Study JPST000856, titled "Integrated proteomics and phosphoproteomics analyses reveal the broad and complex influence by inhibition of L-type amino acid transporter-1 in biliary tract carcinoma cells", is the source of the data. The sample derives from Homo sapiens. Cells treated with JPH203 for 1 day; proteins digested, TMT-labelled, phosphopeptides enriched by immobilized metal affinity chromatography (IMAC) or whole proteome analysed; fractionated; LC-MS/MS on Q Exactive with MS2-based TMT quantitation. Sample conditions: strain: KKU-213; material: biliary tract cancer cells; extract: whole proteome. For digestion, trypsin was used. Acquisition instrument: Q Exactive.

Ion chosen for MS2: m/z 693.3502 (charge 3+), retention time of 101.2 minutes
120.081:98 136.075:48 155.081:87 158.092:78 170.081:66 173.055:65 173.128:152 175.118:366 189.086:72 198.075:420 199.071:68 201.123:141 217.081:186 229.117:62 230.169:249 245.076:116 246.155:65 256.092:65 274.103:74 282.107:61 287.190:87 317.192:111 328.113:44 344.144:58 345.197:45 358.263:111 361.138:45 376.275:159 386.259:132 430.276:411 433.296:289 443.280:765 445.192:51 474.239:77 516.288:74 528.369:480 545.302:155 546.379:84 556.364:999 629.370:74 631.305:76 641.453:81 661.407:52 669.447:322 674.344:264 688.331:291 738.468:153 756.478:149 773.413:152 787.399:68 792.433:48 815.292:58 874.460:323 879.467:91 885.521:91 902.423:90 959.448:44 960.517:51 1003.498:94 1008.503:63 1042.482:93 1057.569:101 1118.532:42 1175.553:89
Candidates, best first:
1. [TMT6plex]-DEVDVDGTVEEDLGK[TMT6plex]: 0.90
Modifications: a TMT 6/10/11-plex tag on the N-terminus and a TMT 6/10/11-plex tag on K15 | Chemical formula: C82[13C]8H146N18[15N]2O35 | Theoretical neutral mass: 2077.0469 Da | Precursor error: -8.7 ppm | Explained intensity: 24% | Bonds covered: 10 of 14 | Residues the ladder does not order: V3-D4, T8-E11
Labelled peaks: 376.275 = y1 | 433.296 = y2 | 546.379 = y3 | 661.407 = y4 | 345.197 = b1 | 474.239 = b2 | 688.331 = b4 | 787.399 = b5 | 902.423 = b6 | 959.448 = b7 | 358.263 = y1-H2O | 528.369 = y3-H2O | 773.413 = y5-NH3 | 1042.482 = b8-H2O | 230.169 = cleaved tag